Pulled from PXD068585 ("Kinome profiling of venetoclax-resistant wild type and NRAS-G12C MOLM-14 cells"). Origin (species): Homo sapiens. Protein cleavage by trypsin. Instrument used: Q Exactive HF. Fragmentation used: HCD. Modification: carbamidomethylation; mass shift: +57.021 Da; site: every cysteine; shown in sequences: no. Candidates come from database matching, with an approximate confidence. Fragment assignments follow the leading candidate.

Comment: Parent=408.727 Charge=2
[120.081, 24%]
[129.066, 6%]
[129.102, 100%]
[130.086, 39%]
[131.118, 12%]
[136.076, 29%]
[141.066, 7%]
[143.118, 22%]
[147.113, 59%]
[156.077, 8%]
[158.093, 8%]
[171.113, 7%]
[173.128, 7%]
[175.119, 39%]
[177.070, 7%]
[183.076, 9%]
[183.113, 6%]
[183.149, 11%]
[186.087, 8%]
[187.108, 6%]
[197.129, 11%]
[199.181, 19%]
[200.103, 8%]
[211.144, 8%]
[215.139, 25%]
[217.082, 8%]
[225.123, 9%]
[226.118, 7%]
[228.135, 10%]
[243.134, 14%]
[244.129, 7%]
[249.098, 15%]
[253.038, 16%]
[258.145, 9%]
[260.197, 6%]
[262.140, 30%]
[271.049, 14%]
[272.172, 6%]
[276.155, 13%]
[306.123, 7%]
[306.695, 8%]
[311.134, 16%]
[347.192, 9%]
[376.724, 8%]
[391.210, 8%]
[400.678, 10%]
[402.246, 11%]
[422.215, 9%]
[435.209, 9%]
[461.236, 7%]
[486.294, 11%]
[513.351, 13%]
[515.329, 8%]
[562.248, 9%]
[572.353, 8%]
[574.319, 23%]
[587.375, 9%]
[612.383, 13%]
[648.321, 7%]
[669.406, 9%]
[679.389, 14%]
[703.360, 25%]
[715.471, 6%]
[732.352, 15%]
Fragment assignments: 147.113 = y(1), 276.155 = y(2), 347.192 = y(3), 461.236 = y(4), 574.319 = y(5), 703.360 = y(6), 243.134 = b(2), 129.102 = y(1)-H2O, 130.086 = y(1)-NH3, 258.145 = y(2)-H2O, 225.123 = b(2)-H2O, 215.139 = a(2)
Call: IELNAEK
Confidence: fairly confident
Intensity explained: 36% | Cleavages seen: 6 of 6 | Order not fixed by the main ion series: none